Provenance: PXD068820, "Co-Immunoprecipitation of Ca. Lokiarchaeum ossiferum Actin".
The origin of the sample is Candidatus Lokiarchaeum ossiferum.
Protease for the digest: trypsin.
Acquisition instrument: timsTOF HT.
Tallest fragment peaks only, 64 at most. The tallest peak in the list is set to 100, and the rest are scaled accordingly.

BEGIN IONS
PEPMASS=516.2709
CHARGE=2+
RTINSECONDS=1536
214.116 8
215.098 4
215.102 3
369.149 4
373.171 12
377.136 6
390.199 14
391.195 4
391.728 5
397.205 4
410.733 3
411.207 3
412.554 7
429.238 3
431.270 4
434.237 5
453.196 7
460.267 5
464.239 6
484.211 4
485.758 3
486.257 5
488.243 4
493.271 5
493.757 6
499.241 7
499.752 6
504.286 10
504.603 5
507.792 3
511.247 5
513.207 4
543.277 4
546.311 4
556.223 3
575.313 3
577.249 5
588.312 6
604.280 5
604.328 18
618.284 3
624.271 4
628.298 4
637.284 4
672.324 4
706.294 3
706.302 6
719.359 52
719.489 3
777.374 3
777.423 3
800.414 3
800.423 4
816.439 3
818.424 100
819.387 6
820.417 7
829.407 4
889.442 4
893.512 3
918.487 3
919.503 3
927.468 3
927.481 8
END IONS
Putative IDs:
* NVVDTINEK (prob. 99%)
Mods: none
Calculated mass: 1030.5295 Da
Error: -2.2 ppm
Cleavages seen: 4 of 8
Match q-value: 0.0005
Protein's organism: Candidatus Lokiarchaeum
Residues the ladder does not order: N1-V2, T5-I6, N7-K9
Identified fragments: [(390.199, "y3 +NEK"), (604.328, "y5 +TI"), (719.359, "y6 +D"), (818.424, "y7 +V"), (214.116, "b2 +NV"), (373.171, "y3-17"), (486.257, "y4-17"), (800.414, "y7-18"), (511.247, "b5-18"), (215.102, "int. VD")]